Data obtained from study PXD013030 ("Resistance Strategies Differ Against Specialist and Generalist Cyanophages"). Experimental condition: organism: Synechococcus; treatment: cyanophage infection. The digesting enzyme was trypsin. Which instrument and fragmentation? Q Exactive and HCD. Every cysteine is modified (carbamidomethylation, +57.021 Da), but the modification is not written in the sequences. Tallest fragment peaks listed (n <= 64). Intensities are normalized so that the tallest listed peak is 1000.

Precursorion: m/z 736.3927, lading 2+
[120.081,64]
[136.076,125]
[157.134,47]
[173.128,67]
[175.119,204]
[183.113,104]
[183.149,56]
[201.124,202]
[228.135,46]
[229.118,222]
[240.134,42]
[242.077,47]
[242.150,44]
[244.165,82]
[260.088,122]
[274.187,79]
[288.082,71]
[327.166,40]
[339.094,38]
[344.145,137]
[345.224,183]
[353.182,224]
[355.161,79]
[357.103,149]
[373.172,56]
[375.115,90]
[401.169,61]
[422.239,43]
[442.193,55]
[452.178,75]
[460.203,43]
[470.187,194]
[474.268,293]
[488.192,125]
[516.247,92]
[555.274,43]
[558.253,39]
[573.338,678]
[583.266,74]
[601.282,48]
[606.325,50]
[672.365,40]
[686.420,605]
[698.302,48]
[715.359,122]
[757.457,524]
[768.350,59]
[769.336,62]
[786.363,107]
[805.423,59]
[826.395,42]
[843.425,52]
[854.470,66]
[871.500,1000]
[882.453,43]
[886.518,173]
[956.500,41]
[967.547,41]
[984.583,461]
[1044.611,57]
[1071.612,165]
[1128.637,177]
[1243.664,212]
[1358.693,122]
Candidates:
  LDDGSLNAIVEAVR | 0.99
Modifications: none
Formula: C62H106N18O23
Calculated mass: 1470.7678 Da
Precursor error: +2.1 ppm
Bonds covered: 13 of 13
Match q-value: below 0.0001
Residues the ladder does not order: none
Marked peaks:
[120.081,64] <?>
[136.076,125] <?>
[157.134,47] <?>
[173.128,67] <?>
[175.119,204] <y1>
[183.113,104] <?>
[183.149,56] <?>
[201.124,202] <a2>
[228.135,46] <internal LN>
[229.118,222] <b2>
[240.134,42] <?>
[242.077,47] <internal DGS-H2O>
[242.150,44] <?>
[244.165,82] <?>
[260.088,122] <internal DGS>
[274.187,79] <y2>
[288.082,71] <internal DDG>
[327.166,40] <?>
[339.094,38] <?>
[344.145,137] <b3>
[345.224,183] <y3>
[353.182,224] <?>
[355.161,79] <?>
[357.103,149] <?>
[373.172,56] <a4>
[375.115,90] <internal DDGS>
[401.169,61] <b4>
[422.239,43] <?>
[442.193,55] <?>
[452.178,75] <?>
[460.203,43] <?>
[470.187,194] <b5-H2O>
[474.268,293] <y4>
[488.192,125] <?>
[516.247,92] <?>
[555.274,43] <?>
[558.253,39] <?>
[573.338,678] <y5>
[583.266,74] <?>
[601.282,48] <b6>
[606.325,50] <?>
[672.365,40] <?>
[686.420,605] <y6>
[698.302,48] <b7-NH3>
[715.359,122] <?>
[757.457,524] <y7>
[768.350,59] <b8-H2O>
[769.336,62] <b8-NH3>
[786.363,107] <b8>
[805.423,59] <?>
[826.395,42] <?>
[843.425,52] <?>
[854.470,66] <y8-NH3>
[871.500,1000] <y8>
[882.453,43] <?>
[886.518,173] <?>
[956.500,41] <?>
[967.547,41] <y9-NH3>
[984.583,461] <y9>
[1044.611,57] <?>
[1071.612,165] <y10>
[1128.637,177] <y11>
[1243.664,212] <y12>
[1358.693,122] <y13>